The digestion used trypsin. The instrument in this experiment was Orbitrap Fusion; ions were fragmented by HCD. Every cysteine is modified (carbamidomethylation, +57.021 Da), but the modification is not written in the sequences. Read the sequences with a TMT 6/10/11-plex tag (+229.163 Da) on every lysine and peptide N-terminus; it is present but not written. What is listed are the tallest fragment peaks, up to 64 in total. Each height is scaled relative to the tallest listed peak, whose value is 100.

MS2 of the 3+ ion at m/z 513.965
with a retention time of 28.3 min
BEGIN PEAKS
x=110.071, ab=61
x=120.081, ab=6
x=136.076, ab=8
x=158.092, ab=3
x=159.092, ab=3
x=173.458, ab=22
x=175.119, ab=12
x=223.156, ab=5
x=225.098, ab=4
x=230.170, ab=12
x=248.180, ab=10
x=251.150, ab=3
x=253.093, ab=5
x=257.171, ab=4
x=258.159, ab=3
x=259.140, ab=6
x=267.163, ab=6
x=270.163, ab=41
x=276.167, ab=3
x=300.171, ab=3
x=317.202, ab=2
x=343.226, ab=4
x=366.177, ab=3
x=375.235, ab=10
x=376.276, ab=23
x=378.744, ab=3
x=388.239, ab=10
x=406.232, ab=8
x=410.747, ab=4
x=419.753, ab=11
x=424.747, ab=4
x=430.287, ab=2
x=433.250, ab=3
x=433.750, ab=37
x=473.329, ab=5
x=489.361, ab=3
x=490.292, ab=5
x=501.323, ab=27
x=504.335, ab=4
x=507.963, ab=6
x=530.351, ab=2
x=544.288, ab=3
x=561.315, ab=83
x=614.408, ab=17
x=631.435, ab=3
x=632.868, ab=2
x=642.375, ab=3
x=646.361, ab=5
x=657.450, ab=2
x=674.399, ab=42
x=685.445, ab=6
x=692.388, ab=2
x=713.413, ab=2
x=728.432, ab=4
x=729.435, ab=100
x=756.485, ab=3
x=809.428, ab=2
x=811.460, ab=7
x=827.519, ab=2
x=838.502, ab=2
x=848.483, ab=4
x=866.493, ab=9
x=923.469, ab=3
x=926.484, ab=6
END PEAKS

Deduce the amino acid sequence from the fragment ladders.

For precursor m/z 513.965 and charge 3+: neutral mass 1538.873 Da.

y ladder, starting at 19.018 for water plus a proton, read from the C-terminus:
y1 175.119: +156.101 = R
y2 276.167: +101.048 = T
y3 375.235: +99.068 = V
y4 561.315: +186.080 = W
y5 674.399: +113.084 = L/I
y6 811.460: +137.061 = H
y7 926.484: +115.024 = D
What is left from the last y ion to MH+: 613.40 = a gap, not read here

b-ion ladder, read starting at the N-terminus, from a single proton (1.007):
b1 317.202: +316.195 = S with the terminal +229.16
b2 388.239: +71.037 = A
b3 501.323: +113.084 = L/I
b4 614.408: +113.085 = L/I
b5 729.435: +115.027 = D
b6 866.493: +137.058 = H

Sequence matched: SALLDHIWVTR (theoretical mass 1538.877 Da). The steps do not tell L from I, so the letters chosen there are not shown by the ladders.

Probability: 99%
Matched peaks: y(1) at 175.119, y(2) at 276.167, y(3) at 375.235, y(4) at 561.315, y(5) at 674.399, y(6) at 811.460, y(6)++ at 406.232, y(7) at 926.484, b(1) at 317.202, b(2) at 388.239, b(3) at 501.323, b(4) at 614.408, b(5) at 729.435, b(6) at 866.493, b(6)++ at 433.750, b(7)++ at 490.292, b(9)++ at 632.868, y(1)-NH3 at 158.092, y(2)-H2O at 258.159, y(2)-NH3 at 259.140, y(4)-NH3 at 544.288, b(6)-H2O at 848.483, b(6)-H2O++ at 424.747, a(3) at 473.329, a(6) at 838.502, precursor-H2O+++ at 507.963, int(HI-CO) at 223.156, int(DH-CO) at 225.098, int(HI) at 251.150, int(DH) at 253.093, int(IW) at 300.171, int(LDH) at 366.177, imm H at 110.071, imm W at 159.092, intact tag at 230.170